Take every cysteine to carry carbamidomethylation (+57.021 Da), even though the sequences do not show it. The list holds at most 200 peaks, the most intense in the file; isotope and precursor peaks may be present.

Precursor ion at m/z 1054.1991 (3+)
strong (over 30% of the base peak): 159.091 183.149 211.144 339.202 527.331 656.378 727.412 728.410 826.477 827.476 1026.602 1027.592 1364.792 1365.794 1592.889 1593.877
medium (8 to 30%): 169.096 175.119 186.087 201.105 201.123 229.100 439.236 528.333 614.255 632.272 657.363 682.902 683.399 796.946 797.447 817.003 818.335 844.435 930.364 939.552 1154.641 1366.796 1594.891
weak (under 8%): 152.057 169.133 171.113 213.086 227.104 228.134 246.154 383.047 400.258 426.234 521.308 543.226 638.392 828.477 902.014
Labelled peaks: 175.119 (y1+ +R) | 246.154 (y2+ +A) | 527.331 (y5+ +PAL) | 656.378 (y6+ +E) | 727.412 (y7+ +A) | 826.477 (y8+ +V) | 939.552 (y9+ +L) | 1026.602 (y10+ +S) | 1154.641 (y11+ +Q) | 1364.792 (y13+ +PL) | 682.902 (y13++) | 1592.889 (y15+ +PM) | 796.946 (y15++) | 902.014 (y17++ +PL) | 632.272 (b6+) | 818.335 (b7+ +W) | 543.226 (b5-H2O+) | 614.255 (b6-H2O+) | 169.096 (internal PA) | 171.113 (internal VA) | 183.149 (internal PL-CO) | 201.105 (internal PM-CO) | 201.123 (internal SL) | 211.144 (internal PL) | 227.104 (internal EP) | 229.100 (internal PM) | 339.202 (internal PLQ) | 426.234 (internal PLQS) | 439.236 (internal PLPM) | 638.392 (internal PLQSLV) | 159.091 (W immonium) | 528.333 (y5+ isotope) | 683.399 (y13++ isotope) | 728.410 (y7+ isotope) | 827.476 (y8+ isotope) | 828.477 (y8+ 2nd isotope) | 1365.794 (y13+ isotope) | 1366.796 (y13+ 2nd isotope)
Likeliest peptide: SAWTDAWEADGPAPLPMPLQSLVAEPALAR (prob. 90%)
Formula: C143H218N36O43S
Monoisotopic mass: 3159.5699 Da
Intensity explained: 83%
Cleavages seen: 14 of 29
Species: Ruegeria pomeroyi
Order taken from the database: S1-A6, E8-A13, P14-L15, P16-M17, P18-L19, P26-L28

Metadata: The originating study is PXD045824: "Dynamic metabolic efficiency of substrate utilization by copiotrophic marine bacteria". The study's record names Alteromonas macleodii and Ruegeria pomeroyi DSS-3. Sample details: strain: DSS-3; material: cells; medium: acetate. Cleavage enzyme: trypsin. Data were collected on Orbitrap Fusion.